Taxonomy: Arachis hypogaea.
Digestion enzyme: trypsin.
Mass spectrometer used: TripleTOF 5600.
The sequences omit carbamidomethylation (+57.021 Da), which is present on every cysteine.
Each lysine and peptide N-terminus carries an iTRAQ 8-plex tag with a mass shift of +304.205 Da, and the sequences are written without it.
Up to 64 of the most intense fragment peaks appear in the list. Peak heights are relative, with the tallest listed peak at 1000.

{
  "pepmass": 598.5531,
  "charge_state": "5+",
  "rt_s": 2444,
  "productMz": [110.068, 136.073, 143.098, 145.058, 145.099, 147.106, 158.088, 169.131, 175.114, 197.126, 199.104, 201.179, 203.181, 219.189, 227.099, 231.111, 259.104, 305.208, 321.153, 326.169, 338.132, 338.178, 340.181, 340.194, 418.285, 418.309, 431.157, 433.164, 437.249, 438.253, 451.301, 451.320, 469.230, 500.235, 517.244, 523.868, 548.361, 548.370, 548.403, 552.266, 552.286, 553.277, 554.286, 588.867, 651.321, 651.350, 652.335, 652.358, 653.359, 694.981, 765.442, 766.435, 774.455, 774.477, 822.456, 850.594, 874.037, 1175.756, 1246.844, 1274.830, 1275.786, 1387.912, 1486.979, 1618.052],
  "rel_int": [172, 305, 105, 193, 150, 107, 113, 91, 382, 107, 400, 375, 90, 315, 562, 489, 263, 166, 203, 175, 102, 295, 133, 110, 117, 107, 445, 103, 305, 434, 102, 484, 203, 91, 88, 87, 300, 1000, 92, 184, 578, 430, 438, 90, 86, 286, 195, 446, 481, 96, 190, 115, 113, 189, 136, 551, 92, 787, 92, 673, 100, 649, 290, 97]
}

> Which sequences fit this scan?
LKPVEVLVMEPELEPEPK [confident, 99%]

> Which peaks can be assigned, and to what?
548.37 (y(2)), 1175.76 (b(5)), 1274.83 (b(6)), 1387.91 (b(7)), 850.59 (b(2)), 451.32 (y(1)), 1486.98 (b(8)), 469.23 (int. EPEL), 774.48 (y(4)), 326.17 (int. PVE), 1618.05 (b(9)), 874.04 (b(10) 2+), 523.87 (b(4) 2+)

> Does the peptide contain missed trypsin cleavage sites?
No site was missed.